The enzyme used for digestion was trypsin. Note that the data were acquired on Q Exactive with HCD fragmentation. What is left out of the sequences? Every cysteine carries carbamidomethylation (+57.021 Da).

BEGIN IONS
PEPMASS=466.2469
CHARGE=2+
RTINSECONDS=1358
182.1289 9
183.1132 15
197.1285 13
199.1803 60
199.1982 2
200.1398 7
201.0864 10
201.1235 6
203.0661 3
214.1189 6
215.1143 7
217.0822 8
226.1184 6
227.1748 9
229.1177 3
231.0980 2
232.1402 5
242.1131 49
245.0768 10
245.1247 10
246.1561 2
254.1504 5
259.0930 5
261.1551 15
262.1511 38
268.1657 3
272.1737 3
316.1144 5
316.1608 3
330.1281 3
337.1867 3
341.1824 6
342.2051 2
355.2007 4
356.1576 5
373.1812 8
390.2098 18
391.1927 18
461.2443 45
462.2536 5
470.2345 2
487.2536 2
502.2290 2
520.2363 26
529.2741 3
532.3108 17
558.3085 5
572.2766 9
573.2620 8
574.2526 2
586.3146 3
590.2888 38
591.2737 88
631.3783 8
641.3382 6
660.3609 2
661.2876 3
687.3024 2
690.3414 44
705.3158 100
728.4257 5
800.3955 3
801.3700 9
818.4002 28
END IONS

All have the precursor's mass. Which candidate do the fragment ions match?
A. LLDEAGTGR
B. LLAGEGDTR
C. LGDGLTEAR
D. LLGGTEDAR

Choice A, LLDEAGTGR.

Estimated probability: 0.99
Marked peaks: {"y7": 705.3158, "a2": 199.1803, "y5": 461.2443, "y6": 590.2888, "y8": 818.4002, "y4": 390.2098, "internal-EA": 201.0864, "internal-DE": 245.0768, "y8-NH3": 801.3700, "b2": 227.1748, "y6-H2O": 572.2766, "y4-NH3": 373.1812, "internal-DE-CO": 217.0822, "y6-NH3": 573.2620, "y2-NH3": 215.1143, "internal-LD-CO": 201.1235, "internal-DEA": 316.1144, "y2": 232.1402, "internal-LD": 229.1177, "y3-NH3": 316.1608, "y8-H2O": 800.3955, "y7-H2O": 687.3024, "b3": 342.2051}